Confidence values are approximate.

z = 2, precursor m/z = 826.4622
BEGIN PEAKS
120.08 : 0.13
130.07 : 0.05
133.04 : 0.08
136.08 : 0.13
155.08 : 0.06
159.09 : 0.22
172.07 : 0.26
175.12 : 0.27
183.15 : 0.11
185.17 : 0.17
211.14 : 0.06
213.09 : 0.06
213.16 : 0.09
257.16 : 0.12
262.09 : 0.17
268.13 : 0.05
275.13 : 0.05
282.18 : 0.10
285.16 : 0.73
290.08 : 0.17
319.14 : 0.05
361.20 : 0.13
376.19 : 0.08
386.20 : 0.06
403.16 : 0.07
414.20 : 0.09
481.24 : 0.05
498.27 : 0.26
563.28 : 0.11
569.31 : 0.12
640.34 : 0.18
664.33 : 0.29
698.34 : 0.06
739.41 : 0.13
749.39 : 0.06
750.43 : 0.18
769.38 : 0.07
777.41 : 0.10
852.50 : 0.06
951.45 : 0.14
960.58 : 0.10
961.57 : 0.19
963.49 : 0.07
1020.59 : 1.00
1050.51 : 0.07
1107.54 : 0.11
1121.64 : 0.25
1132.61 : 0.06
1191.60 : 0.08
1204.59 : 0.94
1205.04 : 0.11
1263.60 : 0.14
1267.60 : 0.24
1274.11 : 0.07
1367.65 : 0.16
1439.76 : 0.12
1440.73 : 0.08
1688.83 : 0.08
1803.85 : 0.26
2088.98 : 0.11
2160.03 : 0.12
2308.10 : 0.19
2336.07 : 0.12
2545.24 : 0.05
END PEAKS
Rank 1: LVGNFTPALVAAPPER (confidence 0.99)
Theoretical neutral mass: 1650.9093 Da | Explained intensity: 29% | Bonds covered: 9 of 15
Matched peaks:
BEGIN PEAKS
120.08 : 0.13 imm(F)
130.07 : 0.05 ?
133.04 : 0.08 ?
136.08 : 0.13 ?
155.08 : 0.06 ?
159.09 : 0.22 ?
172.07 : 0.26 ?
175.12 : 0.27 y1
183.15 : 0.11 ?
185.17 : 0.17 a2
211.14 : 0.06 ?
213.09 : 0.06 ?
213.16 : 0.09 b2
257.16 : 0.12 ?
262.09 : 0.17 ?
268.13 : 0.05 ?
275.13 : 0.05 ?
282.18 : 0.10 PAL internal
285.16 : 0.73 ?
290.08 : 0.17 ?
319.14 : 0.05 GNF internal
361.20 : 0.13 ?
376.19 : 0.08 ?
386.20 : 0.06 ?
403.16 : 0.07 ?
414.20 : 0.09 ?
481.24 : 0.05 y4-17
498.27 : 0.26 y4
563.28 : 0.11 ?
569.31 : 0.12 y5
640.34 : 0.18 y6
664.33 : 0.29 ?
698.34 : 0.06 ?
739.41 : 0.13 y7
749.39 : 0.06 ?
750.43 : 0.18 ?
769.38 : 0.07 ?
777.41 : 0.10 ?
852.50 : 0.06 y8
951.45 : 0.14 ?
960.58 : 0.10 ?
961.57 : 0.19 ?
963.49 : 0.07 ?
1020.59 : 1.00 y10
1050.51 : 0.07 ?
1107.54 : 0.11 ?
1121.64 : 0.25 y11
1132.61 : 0.06 ?
1191.60 : 0.08 ?
1204.59 : 0.94 ?
1205.04 : 0.11 ?
1263.60 : 0.14 ?
1267.60 : 0.24 ?
1274.11 : 0.07 ?
1367.65 : 0.16 ?
1439.76 : 0.12 y14
1440.73 : 0.08 ?
1688.83 : 0.08 ?
1803.85 : 0.26 ?
2088.98 : 0.11 ?
2160.03 : 0.12 ?
2308.10 : 0.19 ?
2336.07 : 0.12 ?
2545.24 : 0.05 ?
END PEAKS

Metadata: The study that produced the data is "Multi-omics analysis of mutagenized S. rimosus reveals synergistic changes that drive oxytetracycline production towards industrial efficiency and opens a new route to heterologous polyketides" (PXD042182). Organism(s): Streptomyces rimosus subsp. rimosus. Sample details: material: cells. The proteins underwent trypsin digestion. Recorded on Q Exactive HF. Fragments with a clear isotope pattern were recalculated as singly charged ions.